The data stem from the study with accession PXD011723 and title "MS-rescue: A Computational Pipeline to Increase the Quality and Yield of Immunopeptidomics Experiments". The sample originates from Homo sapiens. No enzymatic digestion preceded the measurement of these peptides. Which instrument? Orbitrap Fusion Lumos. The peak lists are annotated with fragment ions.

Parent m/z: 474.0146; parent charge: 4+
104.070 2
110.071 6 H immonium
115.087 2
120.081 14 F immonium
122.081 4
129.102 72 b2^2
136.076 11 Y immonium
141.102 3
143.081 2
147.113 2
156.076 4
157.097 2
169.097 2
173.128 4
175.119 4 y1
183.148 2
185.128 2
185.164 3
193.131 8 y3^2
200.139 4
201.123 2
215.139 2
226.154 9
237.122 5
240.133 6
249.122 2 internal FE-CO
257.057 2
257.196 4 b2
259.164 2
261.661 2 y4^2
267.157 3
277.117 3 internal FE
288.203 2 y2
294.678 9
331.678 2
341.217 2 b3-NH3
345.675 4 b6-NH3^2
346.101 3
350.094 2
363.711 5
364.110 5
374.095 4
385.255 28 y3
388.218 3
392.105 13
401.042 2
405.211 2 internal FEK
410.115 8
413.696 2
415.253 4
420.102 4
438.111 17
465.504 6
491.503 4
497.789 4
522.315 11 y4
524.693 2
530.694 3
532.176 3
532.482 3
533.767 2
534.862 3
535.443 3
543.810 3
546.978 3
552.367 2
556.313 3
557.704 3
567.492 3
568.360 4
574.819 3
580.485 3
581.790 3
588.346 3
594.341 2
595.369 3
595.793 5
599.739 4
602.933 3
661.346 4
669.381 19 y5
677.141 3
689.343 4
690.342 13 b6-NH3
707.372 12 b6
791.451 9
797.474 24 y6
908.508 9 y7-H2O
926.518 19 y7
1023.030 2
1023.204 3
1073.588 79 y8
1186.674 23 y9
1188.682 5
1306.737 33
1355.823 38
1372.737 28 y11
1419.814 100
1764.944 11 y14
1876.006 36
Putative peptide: KKTYGEIFEKFHPIR
Confidence in the match: 0.99
Other candidates: nothing close
Formula: C90H137N23O22; Precursor error: -0.8 ppm; Matched intensity: 47%; Backbone bonds with an ion: 12 of 14; From protein: NADH dehydrogenase [ubiquinone] 1 subunit C2 (NDUFC2, O95298); Protein positions: 105-119; Species: Homo sapiens; Stretches of unproven order: T3-Y4, G5-E6